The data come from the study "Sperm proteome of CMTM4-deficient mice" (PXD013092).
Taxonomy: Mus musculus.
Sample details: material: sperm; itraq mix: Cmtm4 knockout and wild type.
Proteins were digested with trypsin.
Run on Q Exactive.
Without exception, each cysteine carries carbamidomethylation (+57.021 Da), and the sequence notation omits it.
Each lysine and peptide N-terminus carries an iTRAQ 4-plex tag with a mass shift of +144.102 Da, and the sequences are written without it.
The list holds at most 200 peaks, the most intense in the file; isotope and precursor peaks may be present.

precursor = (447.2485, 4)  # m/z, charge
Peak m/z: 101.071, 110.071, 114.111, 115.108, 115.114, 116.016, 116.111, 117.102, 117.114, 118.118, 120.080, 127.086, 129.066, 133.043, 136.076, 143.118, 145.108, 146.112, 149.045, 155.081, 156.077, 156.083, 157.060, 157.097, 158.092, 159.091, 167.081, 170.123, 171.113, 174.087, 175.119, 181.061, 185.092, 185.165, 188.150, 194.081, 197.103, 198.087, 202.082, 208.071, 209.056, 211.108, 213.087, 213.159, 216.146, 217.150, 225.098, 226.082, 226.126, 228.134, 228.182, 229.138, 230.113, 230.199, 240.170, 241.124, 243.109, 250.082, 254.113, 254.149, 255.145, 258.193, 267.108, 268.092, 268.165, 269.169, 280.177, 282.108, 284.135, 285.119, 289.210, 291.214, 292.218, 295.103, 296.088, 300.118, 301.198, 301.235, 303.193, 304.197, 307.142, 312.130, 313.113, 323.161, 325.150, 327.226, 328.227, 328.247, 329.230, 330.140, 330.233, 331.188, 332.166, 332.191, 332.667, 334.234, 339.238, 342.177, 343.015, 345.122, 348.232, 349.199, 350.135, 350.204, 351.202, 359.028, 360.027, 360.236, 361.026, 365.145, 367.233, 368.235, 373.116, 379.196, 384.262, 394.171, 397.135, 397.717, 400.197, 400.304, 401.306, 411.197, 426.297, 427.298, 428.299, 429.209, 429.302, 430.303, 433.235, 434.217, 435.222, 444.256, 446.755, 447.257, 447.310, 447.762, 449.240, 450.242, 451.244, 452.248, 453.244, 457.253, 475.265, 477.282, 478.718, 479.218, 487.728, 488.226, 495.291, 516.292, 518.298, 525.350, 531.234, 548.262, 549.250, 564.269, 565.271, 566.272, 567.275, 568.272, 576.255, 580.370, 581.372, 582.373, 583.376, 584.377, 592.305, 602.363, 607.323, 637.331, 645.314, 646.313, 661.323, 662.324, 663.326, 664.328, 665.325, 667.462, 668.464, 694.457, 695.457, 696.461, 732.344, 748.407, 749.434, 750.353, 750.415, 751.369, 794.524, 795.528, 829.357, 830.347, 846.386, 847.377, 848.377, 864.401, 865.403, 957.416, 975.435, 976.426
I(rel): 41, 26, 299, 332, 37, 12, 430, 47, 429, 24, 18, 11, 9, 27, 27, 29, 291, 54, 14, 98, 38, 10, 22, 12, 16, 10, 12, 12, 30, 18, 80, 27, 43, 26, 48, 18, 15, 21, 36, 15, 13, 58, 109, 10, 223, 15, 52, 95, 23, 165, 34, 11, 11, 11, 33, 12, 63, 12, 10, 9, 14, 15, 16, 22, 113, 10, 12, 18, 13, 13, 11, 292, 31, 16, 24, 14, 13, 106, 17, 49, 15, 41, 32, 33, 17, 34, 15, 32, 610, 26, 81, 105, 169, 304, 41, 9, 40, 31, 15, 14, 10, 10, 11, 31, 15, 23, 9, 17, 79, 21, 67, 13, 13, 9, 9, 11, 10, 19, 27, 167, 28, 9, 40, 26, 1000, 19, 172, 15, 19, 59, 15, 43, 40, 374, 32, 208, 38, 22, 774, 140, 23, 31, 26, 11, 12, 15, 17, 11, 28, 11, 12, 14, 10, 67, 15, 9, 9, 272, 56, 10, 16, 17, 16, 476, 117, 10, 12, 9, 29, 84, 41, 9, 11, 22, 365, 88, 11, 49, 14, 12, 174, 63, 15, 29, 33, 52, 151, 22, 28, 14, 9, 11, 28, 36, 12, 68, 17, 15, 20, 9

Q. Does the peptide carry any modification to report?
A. No modifications to list.

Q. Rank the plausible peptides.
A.
1. AIVPGIVQNSPDCK (99%)

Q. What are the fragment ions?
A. imm Q at 101.071, tag reporter at 114.111, tag reporter at 115.108, tag reporter at 115.114, tag reporter at 116.111, tag reporter at 117.102, tag reporter at 117.114, tag reporter iso1 at 118.118, int. PG-CO at 127.086, imm C(cam) at 133.043, int. GI-CO at 143.118, tag ion at 145.108, tag ion iso1 at 146.112, int. PG at 155.081, int. PG iso1 at 156.083, int. SP-CO at 157.097, int. SP-H2O at 167.081, int. GI at 171.113, int. NS-CO at 174.087, int. SP at 185.092, int. IV-CO at 185.165, a1 at 188.150, int. NS at 202.082, int. PD at 213.087, int. IV at 213.159, b1 at 216.146, b1 iso1 at 217.150, y2²⁺ at 226.126, int. VQ at 228.134, int. VQ iso1 at 229.138, int. QN at 243.109, int. VPG at 254.149, int. PGI at 268.165, int. PGI iso1 at 269.169, int. SPD-H2O at 282.108, y1 at 291.214, y1 iso1 at 292.218, int. SPD at 300.118, a2 at 301.235, int. QNS-H2O at 312.130, y4-H2O²⁺ at 323.161, b2 at 329.230, int. QNS at 330.140, b2 iso1 at 330.233, y4²⁺ at 332.166, y4²⁺ iso1 at 332.667, int. VQN at 342.177, int. IVPG at 367.233, int. IVPG iso1 at 368.235, int. PDC at 373.116, a3 at 400.304, a3 iso1 at 401.306, b3 at 428.299, int. VQNS at 429.209, b3 iso1 at 429.302, b3 iso2 at 430.303, y2-H2O at 433.235, y2-NH3 at 434.217, y2-NH3 iso1 at 435.222, y2 at 451.244, y2 iso1 at 452.248, y7-H2O²⁺ at 487.728, y7-H2O²⁺ iso1 at 488.226, int. PGIVQ at 495.291, b4 at 525.350, y3-H2O at 548.262, y3-NH3 at 549.250, y3 at 566.272, y3 iso1 at 567.275, b5 at 582.373, b5 iso1 at 583.376, b5 iso2 at 584.377, y4-H2O at 645.314, y4-H2O iso1 at 646.313, y4 at 663.326, y4 iso1 at 664.328, a6 at 667.462, a6 iso1 at 668.464, b6 at 695.457, b6 iso1 at 696.461, y5-H2O at 732.344, y5 at 750.353, b7 at 794.524, b7 iso1 at 795.528, y6-H2O at 846.386, y6-NH3 at 847.377, y6-NH3 iso1 at 848.377, y6 at 864.401, y6 iso1 at 865.403, y7-NH3 at 975.435

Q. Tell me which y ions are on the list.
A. y1, y2, y3, y4, y5 and y6.